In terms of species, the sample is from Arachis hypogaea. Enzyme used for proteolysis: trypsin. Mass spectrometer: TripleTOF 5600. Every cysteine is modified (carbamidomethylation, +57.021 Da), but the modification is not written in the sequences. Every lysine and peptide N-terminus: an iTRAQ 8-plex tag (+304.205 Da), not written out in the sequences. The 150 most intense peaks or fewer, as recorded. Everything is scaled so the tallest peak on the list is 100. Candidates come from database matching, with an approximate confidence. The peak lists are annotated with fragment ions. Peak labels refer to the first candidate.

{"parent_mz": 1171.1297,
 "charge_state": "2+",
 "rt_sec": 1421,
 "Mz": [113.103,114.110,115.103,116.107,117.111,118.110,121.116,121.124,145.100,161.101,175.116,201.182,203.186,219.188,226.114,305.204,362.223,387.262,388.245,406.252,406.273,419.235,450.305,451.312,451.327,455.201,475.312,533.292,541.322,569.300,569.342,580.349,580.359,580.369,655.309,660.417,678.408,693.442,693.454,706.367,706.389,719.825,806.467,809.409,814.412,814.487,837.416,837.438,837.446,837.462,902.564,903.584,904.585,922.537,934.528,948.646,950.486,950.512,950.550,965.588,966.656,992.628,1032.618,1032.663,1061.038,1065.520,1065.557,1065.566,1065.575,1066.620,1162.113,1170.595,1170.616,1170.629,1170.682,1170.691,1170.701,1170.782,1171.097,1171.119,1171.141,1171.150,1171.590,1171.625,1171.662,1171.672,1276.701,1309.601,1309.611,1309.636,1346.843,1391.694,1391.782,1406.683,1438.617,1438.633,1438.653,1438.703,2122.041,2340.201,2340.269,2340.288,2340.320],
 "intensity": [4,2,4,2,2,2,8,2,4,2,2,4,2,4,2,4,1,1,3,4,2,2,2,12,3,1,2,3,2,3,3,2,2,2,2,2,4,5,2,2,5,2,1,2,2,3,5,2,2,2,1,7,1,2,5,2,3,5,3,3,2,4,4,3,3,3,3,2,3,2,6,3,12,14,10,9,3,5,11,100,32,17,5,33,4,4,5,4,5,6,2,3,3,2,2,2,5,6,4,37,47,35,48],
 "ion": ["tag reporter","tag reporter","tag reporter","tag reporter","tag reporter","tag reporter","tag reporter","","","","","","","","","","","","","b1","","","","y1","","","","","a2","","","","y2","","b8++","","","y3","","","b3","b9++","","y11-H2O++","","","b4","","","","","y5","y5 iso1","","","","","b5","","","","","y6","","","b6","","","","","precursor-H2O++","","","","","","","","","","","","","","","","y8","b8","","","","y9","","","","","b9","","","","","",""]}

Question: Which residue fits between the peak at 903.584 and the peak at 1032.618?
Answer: It works out to 129.034, which fits glutamate (E) (residue mass 129.043).

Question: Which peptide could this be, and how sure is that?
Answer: TYHMIDEDEPILEK
Probability correct: 99%
Other contenders: none close

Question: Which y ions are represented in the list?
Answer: y1, y2, y3, y5, y6, y8 and y9.

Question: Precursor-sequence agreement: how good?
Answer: The error is +13.5 ppm relative to the theoretical m/z of 1171.1139.

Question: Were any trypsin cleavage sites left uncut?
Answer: No.